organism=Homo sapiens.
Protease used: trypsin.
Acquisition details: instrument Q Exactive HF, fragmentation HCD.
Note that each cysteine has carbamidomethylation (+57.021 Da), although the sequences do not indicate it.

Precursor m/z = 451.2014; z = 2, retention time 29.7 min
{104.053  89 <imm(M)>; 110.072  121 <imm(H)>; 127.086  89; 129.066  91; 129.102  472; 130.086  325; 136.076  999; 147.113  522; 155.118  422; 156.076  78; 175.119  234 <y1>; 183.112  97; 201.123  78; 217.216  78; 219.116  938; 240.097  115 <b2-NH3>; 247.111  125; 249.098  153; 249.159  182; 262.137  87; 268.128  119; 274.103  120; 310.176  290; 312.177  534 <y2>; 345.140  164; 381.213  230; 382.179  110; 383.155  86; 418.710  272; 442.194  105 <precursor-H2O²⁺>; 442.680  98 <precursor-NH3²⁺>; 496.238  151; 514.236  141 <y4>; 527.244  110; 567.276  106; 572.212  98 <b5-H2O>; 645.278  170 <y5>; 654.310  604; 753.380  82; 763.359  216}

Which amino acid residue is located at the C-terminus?
Arginine, symbol R.

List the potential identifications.
#1 QQMSDHR	95%

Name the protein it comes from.
N(G),N(G)-dimethylarginine dimethylaminohydrolase 1 (DDAH1, O94760), residues 202 to 208.